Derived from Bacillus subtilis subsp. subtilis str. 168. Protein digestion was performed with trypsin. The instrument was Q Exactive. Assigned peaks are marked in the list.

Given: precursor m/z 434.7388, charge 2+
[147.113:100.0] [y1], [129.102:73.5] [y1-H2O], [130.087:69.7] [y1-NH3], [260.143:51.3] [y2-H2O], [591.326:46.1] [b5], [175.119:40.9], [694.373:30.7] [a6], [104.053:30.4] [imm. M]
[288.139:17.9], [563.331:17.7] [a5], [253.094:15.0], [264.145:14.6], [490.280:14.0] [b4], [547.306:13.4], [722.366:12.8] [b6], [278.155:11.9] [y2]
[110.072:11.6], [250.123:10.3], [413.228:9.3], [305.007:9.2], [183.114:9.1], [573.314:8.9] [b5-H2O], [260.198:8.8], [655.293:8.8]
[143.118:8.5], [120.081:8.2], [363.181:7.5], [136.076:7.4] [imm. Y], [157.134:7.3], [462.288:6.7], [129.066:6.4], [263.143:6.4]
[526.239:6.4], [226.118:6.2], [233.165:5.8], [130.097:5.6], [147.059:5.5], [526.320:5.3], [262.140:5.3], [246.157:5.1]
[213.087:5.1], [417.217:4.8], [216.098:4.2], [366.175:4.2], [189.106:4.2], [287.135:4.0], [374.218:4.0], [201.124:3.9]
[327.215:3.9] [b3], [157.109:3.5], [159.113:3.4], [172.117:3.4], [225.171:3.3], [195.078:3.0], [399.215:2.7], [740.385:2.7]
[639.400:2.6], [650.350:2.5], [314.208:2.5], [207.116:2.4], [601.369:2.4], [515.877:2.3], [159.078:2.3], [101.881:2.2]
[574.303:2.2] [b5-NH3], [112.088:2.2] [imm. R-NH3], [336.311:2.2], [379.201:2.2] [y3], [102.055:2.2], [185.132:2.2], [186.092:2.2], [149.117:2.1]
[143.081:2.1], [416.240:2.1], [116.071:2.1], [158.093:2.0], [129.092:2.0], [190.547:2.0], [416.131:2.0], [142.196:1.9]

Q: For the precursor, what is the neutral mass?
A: 867.463 Da, i.e. (m/z − 1.00728) × 2.

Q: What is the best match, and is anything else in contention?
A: RLGYTMK
Confidence in the match: 95%

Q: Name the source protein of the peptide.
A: Homoserine dehydrogenase (hom, P19582), residues 241 to 247.

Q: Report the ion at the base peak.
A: The peak at m/z 147.113 is y1: the last residue (K), charge 1+.